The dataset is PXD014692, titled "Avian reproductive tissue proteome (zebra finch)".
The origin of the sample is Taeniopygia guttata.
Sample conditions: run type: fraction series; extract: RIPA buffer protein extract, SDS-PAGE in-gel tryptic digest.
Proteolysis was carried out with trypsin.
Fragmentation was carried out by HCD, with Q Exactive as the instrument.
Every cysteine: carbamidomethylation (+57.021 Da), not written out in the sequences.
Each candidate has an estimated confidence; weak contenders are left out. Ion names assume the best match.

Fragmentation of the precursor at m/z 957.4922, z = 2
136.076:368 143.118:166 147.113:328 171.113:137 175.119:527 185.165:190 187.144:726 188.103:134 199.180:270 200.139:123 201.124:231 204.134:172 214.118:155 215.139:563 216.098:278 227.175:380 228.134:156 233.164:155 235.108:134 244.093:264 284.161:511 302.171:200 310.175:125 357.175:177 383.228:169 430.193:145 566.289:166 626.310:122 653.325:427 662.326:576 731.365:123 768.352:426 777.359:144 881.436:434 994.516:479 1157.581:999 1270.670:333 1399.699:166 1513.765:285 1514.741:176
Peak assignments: [(147.113, "y1 +K"), (310.175, "y2 +Y"), (566.289, "y5 +GAQ"), (653.325, "y6 +S"), (768.352, "y7 +D"), (881.436, "y8 +L"), (994.516, "y9 +L"), (1157.581, "y10 +Y"), (1270.670, "y11 +I"), (1399.699, "y12 +E"), (1513.765, "y13 +N"), (215.139, "b2 +TL"), (302.171, "b3 +S"), (284.161, "b3-18"), (383.228, "b4-18"), (626.310, "b6-18"), (187.144, "a2"), (199.180, "int LL-28"), (201.124, "int LS"), (214.118, "int VN"), (216.098, "int SGA"), (227.175, "int LL"), (244.093, "int NE"), (357.175, "int NEI"), (430.193, "int SVNE"), (136.076, "Y immonium")]
Top candidate: TLSVNEIYLLDSGAQYK (prob. 99%)
Monoisotopic mass: 1912.9782 Da
Matched intensity: 75%
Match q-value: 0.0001
From protein: Xaa-Pro aminopeptidase 1 (XPNPEP1, H0ZJX2)
Residues: 405-421
Species: Taeniopygia guttata
Measured neutral mass: 1912.970 Da
Order not shown by the fragments: T1-L2, G13-Q15